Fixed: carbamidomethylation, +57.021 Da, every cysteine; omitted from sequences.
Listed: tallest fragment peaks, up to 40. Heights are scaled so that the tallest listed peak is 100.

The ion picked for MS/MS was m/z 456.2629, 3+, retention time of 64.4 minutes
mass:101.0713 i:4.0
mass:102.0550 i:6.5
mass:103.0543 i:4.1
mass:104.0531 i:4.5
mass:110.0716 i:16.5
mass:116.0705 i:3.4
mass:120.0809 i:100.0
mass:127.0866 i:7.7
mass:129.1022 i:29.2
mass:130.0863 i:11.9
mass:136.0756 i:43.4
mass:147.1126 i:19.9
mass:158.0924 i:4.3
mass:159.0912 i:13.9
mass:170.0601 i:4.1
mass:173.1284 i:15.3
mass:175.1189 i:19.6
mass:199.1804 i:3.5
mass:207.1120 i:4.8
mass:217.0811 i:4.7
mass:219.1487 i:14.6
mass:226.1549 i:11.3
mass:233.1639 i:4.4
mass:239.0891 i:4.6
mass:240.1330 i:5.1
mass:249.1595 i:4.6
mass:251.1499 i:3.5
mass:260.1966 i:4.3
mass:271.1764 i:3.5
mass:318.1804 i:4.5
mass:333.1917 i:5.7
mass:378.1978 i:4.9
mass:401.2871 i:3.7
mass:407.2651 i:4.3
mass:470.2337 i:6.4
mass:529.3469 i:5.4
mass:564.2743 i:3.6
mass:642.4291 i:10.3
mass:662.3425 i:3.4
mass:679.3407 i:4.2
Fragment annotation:
y1	175.1189
y3	401.2871
b3	378.1978
y1-NH3	158.0924
y2-NH3	271.1764
imm(M)	104.0531
imm(Y)	136.0756
Matches: {"LTYTM[+15.9949]ILNLLR": "uncertain, 45%"}

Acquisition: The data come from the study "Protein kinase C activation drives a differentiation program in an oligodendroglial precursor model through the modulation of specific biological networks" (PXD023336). The sample under study is from Homo sapiens. Sample conditions: strain: MO3.13 oligodendroglial cell line; material: cells; treatment: untreated control; medium: DMEM high glucose with 10% FBS. Protein cleavage by trypsin. Mass spectrometer: Q Exactive. Fragmentation method: HCD.